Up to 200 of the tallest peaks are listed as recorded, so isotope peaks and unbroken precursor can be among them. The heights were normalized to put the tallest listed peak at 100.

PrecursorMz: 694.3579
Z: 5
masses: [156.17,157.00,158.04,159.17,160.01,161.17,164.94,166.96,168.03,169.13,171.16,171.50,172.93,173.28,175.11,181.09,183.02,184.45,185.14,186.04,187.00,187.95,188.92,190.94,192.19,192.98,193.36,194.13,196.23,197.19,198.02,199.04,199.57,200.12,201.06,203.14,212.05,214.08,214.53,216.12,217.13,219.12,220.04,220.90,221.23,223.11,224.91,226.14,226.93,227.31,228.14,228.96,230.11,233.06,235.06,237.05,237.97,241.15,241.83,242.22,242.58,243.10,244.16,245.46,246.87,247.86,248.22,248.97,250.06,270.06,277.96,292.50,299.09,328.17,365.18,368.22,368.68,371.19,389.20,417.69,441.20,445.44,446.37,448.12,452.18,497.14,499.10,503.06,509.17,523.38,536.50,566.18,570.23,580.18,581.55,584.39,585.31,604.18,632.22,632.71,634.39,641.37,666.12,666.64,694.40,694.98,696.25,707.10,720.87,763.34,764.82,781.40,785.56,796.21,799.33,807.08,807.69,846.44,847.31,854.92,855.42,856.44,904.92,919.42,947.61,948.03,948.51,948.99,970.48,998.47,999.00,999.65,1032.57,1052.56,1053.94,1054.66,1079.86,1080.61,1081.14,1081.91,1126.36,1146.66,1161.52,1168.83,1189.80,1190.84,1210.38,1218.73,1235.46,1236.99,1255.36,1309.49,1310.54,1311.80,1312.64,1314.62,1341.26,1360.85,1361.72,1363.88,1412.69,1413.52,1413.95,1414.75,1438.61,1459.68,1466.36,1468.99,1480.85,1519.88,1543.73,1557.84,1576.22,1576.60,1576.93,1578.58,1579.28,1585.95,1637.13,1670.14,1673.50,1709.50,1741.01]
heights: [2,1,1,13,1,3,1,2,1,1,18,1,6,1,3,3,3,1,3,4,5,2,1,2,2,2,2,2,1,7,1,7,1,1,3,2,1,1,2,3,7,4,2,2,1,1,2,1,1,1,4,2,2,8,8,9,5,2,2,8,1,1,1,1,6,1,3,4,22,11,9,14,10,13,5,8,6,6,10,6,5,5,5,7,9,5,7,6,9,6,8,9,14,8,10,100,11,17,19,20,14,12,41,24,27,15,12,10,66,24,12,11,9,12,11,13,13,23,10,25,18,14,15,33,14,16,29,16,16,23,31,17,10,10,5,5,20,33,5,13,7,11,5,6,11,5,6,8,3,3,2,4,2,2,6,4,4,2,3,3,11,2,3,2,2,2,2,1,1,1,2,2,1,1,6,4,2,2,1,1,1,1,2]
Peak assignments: 175.11 [y1]; 584.39 [y5]; 796.21 [y7]; 1360.85 [y11]; 781.40 [y13 2+]; 854.92 [y14 2+]; 904.92 [y15 2+]; 948.03 [y16 2+]; 999.00 [y17 2+]; 666.12 [y17 3+]; 1079.86 [y18 2+]; 1161.52 [y19 2+]; 1218.73 [y20 2+]; 1052.56 [y27 3+]; 242.22 [b2]; 763.34 [b7]; 919.42 [b9]; 1032.57 [b10]; 1146.66 [b11]; 1309.49 [b12]; 1054.66 [b19 2+]; 585.31 [y5 isotope]; 1310.54 [b12 isotope]
Putative peptide: LKASTDFVGLNYYTSVFSNH[Carbamidomethyl]LEKPDPSKPR
Confidence: 45%
Alternatives: LKASTDFVGLNYYTSVFSNHLEK[Carbamidomethyl]PDPSKPR (confidence 20%); LKASTDFVGLNYYTSVFSNHLE[Carbamidomethyl]KPDPSKPR (confidence 5%)
The peaks do not settle the modification site.
Observed mass: 3466.753 Da

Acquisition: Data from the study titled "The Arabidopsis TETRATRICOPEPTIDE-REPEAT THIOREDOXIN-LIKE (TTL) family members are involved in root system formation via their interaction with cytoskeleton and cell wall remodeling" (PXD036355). The sample was obtained from Arabidopsis thaliana. Recorded for this sample: material: seedlings (2-week-old); extract: anti-GFP immunoprecipitate. The proteins had been digested by trypsin. Spectrometer: Orbitrap Fusion. Fragment tolerance: 0.5 m/z.